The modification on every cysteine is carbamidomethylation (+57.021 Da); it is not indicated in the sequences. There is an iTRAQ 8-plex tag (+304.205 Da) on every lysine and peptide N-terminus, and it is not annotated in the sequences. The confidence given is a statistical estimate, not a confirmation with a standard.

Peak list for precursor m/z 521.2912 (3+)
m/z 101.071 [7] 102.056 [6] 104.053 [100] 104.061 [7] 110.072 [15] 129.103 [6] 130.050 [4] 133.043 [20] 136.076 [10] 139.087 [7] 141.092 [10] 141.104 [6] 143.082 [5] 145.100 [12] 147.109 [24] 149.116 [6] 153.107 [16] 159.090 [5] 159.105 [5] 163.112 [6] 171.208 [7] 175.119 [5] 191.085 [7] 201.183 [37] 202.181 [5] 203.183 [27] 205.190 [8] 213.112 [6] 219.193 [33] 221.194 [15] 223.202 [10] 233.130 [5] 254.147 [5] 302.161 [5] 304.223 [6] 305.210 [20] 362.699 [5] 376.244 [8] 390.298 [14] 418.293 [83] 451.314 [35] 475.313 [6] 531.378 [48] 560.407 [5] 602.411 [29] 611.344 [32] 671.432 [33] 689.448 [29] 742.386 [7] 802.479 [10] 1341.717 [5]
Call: LLASMMCK - high
Mods: only the fixed ones | Molecular formula: C53[13C]14H120N16[15N]2O17S3 | Calculated mass: 1560.8651 Da | Mass error: -8.5 ppm | Matched intensity: 56% | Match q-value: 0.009
Peak assignments: 104.053: immonium M; 133.043: immonium C(cam); 305.210: tag ion; 390.298: a1; 418.293: b1; 451.314: y1; 531.378: b2; 602.411: b3; 611.344: y2; 671.432: b4-H2O; 689.448: b4; 742.386: y3; 802.479: b5-H2O

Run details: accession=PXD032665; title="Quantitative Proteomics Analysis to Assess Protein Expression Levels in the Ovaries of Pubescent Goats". Organism: Capra hircus. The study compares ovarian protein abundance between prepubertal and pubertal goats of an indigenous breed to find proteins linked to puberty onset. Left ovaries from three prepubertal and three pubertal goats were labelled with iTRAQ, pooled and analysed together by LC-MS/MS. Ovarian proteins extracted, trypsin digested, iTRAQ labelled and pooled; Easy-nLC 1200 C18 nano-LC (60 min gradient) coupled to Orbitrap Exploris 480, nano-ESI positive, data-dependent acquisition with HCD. Recorded for this sample: strain: Anhui white goat; material: ovary; itraq mix: prepubertal and pubertal ovaries. Protease: trypsin.